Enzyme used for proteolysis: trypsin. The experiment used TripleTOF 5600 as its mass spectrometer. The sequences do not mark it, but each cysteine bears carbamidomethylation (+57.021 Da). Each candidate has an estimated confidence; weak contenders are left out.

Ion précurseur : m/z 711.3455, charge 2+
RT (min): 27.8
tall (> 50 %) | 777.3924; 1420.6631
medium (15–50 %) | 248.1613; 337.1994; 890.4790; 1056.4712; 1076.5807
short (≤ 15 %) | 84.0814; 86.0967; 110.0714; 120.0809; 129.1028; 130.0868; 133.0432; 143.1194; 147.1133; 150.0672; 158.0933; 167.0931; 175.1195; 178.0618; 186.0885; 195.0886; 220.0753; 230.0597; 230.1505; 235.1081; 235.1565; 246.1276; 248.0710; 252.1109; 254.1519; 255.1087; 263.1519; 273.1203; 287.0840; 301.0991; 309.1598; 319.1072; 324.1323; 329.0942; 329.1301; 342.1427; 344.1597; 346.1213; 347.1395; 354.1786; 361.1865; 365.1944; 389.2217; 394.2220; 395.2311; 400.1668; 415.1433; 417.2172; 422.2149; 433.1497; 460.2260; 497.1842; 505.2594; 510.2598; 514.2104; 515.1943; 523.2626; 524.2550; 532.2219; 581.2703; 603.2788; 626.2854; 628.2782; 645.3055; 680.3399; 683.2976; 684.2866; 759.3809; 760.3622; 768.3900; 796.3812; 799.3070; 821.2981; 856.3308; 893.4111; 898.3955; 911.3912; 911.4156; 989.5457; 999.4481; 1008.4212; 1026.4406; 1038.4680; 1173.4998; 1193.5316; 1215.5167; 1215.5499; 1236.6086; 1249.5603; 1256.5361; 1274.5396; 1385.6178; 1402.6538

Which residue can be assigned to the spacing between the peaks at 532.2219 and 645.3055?
Delta = 113.0836; match: leucine or isoleucine (L/I) (residue mass 113.0841).

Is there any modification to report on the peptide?
Negative.

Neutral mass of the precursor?
A neutral mass of 1420.676 Da follows from (m/z − 1.00728) × 2.

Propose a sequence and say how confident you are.
NACSVLPVGYADR
Reliability: confident
Not ruled out: -

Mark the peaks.
ion	m/z
immonium L/I	86.0967
immonium C(cam)	133.0432
a2+	158.0933
y1+	175.1195
b2+	186.0885
internal-PVG	254.1519
y2-NH3+	273.1203
internal-ACS-H2O	301.0991
internal-ACS	319.1072
b3-NH3+	329.0942
internal-CSV-H2O	329.1301
y3-NH3+	344.1597
b3+	346.1213
internal-CSV	347.1395
y3+	361.1865
b4-H2O+	415.1433
internal-PVGY	417.2172
b4+	433.1497
internal-CSVL	460.2260
b5-H2O+	514.2104
b5-NH3+	515.1943
b5+	532.2219
y5+	581.2703
internal-PVGYAD	603.2788
b6-NH3+	628.2782
b6+	645.3055
y6+	680.3399
y7-H2O+	759.3809
y7-NH3+	760.3622
y7+	777.3924
y8+	890.4790
y9+	989.5457
y10+	1076.5807
y11+	1236.6086

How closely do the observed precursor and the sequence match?
m/z (calc) = 711.3457; error = -0.3 ppm.

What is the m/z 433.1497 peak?
Ion b4+ is the peak at m/z 433.1497: the first 4 residues (NACS), charge 1+.

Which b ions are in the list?
b2, b3, b4, b5 and b6.